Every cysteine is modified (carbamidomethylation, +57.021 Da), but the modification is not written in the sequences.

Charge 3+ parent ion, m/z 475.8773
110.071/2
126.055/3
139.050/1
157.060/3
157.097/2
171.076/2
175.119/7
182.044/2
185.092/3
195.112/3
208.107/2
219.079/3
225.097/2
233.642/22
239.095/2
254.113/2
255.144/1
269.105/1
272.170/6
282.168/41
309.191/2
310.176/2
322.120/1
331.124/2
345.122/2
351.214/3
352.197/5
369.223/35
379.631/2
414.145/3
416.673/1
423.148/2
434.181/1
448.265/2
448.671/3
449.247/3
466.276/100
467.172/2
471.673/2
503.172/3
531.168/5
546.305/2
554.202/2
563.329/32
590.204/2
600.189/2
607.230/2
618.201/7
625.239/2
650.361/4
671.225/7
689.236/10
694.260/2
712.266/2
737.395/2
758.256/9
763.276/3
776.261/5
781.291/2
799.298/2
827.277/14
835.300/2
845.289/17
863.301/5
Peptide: DMM[Oxidation]HSASSPPPPR
Reliability: 60%
Not ruled out: DM[Oxidation]MHSASSPPPPR (prob. 35%)
From protein: Interleukin-12 receptor subunit beta-2 (IL12RB2, Q99665); Organism: Homo sapiens; Neutral mass: 1424.610 Da
Fragment ions for the leading candidate:
  110.071 imm(H)
  157.097 SP-CO internal
  175.119 y1
  185.092 SP internal
  195.112 PP internal
  219.079 a2
  225.097 HS internal
  233.642 y4(2+)
  255.144 y2-NH3
  272.170 y2
  282.168 y5(2+)
  345.122 b6(2+)
  351.214 y3-H2O
  352.197 y3-NH3
  369.223 y3
  379.631 b7-H2O(2+)
  423.148 b8-H2O(2+)
  448.265 y4-H2O
  449.247 y4-NH3
  466.276 y4
  467.172 b4-CH4SO
  471.673 b9-H2O(2+)
  503.172 a4
  531.168 b4
  546.305 y5-NH3
  554.202 b5-CH4SO
  563.329 y5
  590.204 a5
  600.189 b5-H2O
  618.201 b5
  625.239 b6-CH4SO
  650.361 y6
  671.225 b6-H2O
  689.236 b6
  712.266 b7-CH4SO
  737.395 y7
  758.256 b7-H2O
  776.261 b7
  799.298 b8-CH4SO
  835.300 a8
  845.289 b8-H2O
  863.301 b8

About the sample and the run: The sample under study is from Homo sapiens. Cleaved with trypsin. For these spectra the fragmentation method was HCD.